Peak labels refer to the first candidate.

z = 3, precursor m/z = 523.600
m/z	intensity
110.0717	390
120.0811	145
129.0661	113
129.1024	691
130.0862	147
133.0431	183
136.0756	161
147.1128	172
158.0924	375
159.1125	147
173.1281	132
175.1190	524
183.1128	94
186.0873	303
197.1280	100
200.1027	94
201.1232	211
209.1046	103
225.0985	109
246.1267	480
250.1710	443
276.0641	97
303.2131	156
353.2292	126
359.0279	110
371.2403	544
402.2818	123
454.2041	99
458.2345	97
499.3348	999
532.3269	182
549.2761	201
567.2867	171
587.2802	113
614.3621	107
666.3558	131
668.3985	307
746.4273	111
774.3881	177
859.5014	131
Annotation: y1+ +K 147.1128; y2+ +R 303.2131; y3+ +V 402.2818; y4+ +P 499.3348; y4++ 250.1710; y5+ +D 614.3621; y6+ +C[Carbamidomethyl] 774.3881; b5+ 454.2041; b6+ +I 567.2867; b7+ +V 666.3558; y1-H2O+ 129.1024; y1-NH3+ 130.0862; b6-H2O+ 549.2761; int(PVR) 353.2292; H immonium 110.0717; C(cam) immonium 133.0431
Match: ASAHSIVEC[Carbamidomethyl]DPVRK (prob. 0.99)
Modified residues: carbamidomethylation on C9; Chemical formula: C65H109N21O22S; Calculated monoisotopic mass: 1567.7777 Da; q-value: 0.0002; Source protein: Kinesin-like protein KIF11 (KIF11, P52732); Residues: 35-48; Neutral mass: 1567.778 Da

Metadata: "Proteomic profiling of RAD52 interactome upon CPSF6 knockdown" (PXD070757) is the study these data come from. Sample source (organism): Homo sapiens. Sample details: strain: HEK293T; material: cells; genotype: control shRNA; extract: anti-FLAG immunoprecipitation. The protease used was trypsin. The instrument in this experiment was Q Exactive; ions were fragmented by HCD.